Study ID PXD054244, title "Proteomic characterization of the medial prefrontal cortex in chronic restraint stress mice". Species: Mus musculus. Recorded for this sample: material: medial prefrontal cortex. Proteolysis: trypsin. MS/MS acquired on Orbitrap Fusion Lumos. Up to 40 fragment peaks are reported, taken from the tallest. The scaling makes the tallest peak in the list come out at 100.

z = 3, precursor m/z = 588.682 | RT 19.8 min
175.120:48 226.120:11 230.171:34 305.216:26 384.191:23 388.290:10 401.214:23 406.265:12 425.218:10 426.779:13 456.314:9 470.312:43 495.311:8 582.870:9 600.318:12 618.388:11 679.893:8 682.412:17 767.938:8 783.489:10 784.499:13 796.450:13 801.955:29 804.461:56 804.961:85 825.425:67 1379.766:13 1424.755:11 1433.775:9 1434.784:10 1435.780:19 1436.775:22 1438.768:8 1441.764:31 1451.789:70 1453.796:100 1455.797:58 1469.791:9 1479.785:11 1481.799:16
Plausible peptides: {"[TMTpro]-TTK[TMTpro]PQAQPER": "confident"}
Elemental formula: C64[13C]14H132N18[15N]4O23; Calculated mass: 1763.0187 Da; Intensity explained: 31%; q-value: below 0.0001; Protein: Ferrochelatase, mitochondrial (Fech, P22315); Protein positions: 54-63; Neutral mass: 1763.024 Da; Order taken from the database: T2-K3, P4-Q5, P8-E9
Ion assignments:
- 175.120: y1
- 401.214: y3
- 600.318: y5
- 825.425: y7
- 679.893: y9^2
- 406.265: b1
- 470.312: b3^2
- 582.870: b5^2
- 618.388: b6^2
- 682.412: b7^2
- 384.191: y3-17
- 425.218: internal-PQAQ
- 305.216: intact tag